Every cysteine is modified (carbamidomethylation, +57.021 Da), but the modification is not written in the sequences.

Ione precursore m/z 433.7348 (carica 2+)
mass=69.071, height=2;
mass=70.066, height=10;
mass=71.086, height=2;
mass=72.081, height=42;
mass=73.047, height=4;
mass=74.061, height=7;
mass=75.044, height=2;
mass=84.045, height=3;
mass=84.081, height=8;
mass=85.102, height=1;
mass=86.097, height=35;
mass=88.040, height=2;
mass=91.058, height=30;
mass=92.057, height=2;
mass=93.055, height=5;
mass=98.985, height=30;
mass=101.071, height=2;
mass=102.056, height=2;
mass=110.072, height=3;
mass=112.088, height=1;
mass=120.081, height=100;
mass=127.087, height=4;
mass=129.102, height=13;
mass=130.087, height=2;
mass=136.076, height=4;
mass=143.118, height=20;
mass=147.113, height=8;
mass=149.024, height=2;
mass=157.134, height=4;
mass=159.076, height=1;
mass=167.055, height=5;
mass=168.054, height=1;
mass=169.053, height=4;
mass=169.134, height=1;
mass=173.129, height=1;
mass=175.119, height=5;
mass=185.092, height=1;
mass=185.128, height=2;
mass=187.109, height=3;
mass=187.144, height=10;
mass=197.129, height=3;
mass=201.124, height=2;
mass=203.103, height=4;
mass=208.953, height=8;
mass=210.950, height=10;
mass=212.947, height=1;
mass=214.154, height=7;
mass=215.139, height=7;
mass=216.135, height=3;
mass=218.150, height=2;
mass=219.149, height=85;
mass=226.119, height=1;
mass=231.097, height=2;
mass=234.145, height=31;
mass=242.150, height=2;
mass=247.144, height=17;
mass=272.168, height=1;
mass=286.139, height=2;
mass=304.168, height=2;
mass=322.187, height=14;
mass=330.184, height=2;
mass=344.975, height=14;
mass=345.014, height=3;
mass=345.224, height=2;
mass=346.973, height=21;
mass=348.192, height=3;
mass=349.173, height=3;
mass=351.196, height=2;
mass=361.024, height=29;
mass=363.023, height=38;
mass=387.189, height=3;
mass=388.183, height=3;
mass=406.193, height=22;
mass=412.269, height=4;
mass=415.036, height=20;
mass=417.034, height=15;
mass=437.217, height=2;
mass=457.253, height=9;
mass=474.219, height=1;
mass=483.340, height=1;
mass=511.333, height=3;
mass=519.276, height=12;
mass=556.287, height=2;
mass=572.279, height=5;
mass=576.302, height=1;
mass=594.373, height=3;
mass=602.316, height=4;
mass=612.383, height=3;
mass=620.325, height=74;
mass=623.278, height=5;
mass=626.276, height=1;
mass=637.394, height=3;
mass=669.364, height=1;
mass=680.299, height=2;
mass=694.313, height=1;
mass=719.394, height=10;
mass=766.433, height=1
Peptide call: FVTLGDSK (high)
PTMs: none
Chemical formula: C39H63N9O13
Theoretical neutral mass: 865.4545 Da
Matched intensity: 56%
Bonds covered: 7 of 7
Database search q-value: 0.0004
Protein: Nitrous-oxide reductase (nosZ, Q9HYL2)
Protein positions: 290-297
Precursor neutral mass: 865.455 Da
Order taken from the database: none
What each peak is: imm(F) = 120.081 | a2 = 219.149 | y6 = 620.325 | imm(V) = 72.081 | imm(L/I) = 86.097 | y2 = 234.145 | y4 = 406.193 | b2 = 247.144 | y1-H2O = 129.102 | y5 = 519.276 | internal TL-CO = 187.144 | y7 = 719.394 | imm(K-NH3) = 84.081 | y1 = 147.113 | internal TL = 215.139 | imm(T) = 74.061 | y6-H2O = 602.316 | y3 = 349.173 | y4-H2O = 388.183 | internal TLGD = 387.189 | b3 = 348.192 | y2-H2O = 216.135 | internal TL-H2O = 197.129 | y1-NH3 = 130.087 | y7-H2O++ = 351.196 | internal VT = 201.124 | imm(D) = 88.040 | b3-H2O = 330.184 | internal LGD = 286.139 | internal VT-CO = 173.129

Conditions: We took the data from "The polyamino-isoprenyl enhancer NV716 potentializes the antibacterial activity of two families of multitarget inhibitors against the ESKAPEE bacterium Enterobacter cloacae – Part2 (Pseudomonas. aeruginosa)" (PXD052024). Source species: Pseudomonas aeruginosa BWHPSA046. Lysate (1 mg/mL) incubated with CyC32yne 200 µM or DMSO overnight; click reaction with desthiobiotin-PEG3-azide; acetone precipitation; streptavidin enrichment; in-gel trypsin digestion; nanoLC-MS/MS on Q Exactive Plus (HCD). The sample: strain: PAO1; material: total cell lysate; extract: streptavidin enrichment of desthiobiotin-clicked proteins. The proteins underwent trypsin digestion. The instrument used was Q Exactive Plus. Multiply charged fragments may be listed at their singly charged m/z, since the data were charge-deconvoluted.